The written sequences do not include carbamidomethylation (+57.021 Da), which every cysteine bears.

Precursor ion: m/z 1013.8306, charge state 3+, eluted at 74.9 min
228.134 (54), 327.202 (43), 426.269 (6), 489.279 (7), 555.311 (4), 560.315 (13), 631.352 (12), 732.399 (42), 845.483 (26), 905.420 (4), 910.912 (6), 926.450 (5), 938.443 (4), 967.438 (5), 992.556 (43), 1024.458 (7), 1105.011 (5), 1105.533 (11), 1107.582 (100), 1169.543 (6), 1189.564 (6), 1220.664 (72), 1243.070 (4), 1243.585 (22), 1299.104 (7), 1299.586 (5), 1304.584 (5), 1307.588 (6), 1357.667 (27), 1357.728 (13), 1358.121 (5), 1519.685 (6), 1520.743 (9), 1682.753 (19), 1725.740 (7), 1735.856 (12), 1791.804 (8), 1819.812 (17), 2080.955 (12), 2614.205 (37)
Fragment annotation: 489.279 y4, 560.315 y5 +A, 631.352 y6 +A, 732.399 y7 +T, 845.483 y8 +I, 992.556 y9 +F, 1107.582 y10 +D, 1220.664 y11 +I, 1357.728 y12 +H, 1735.856 y15 +TNY, 2080.955 y18 +DDD, 1105.011 y19++ +K, 1169.543 y20++ +E, 1243.070 y21++ +F, 2614.205 y22 +E, 1307.588 y22++, 228.134 b2 +LN, 327.202 b3 +V, 426.269 b4 +V, 555.311 b5 +E, 1189.564 b10, 1304.584 b11 +D, 1519.685 b13 +TN, 1682.753 b14 +Y, 1819.812 b15 +H, 1024.458 b17++ +ID, 1299.104 y22-NH3++
Leading candidate: LNVVEFEKDDDTNYHIDFITAASNLR
Match probability: 99%
Mods: none
Formula: C134H203N35O46
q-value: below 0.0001
From protein: Ubiquitin-activating enzyme E1 1 (SMACR_01774, A0A8S9A3E3)
Location: 824-849
Taxon: Sordaria macrospora
Precursor neutral mass: 3038.470 Da

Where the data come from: Sample: Sordaria macrospora. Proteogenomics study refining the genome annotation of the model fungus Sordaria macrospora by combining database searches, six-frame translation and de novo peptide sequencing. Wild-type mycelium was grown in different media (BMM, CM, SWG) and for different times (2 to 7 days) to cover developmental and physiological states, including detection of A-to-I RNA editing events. Experimental condition: strain: R19027 (wild type); genotype: wild type; genome: PRJNA391581; material: mycelium; time: 7 days; medium: BMM liquid medium; method: trypsin digestion, pH 8. The proteins underwent trypsin digestion.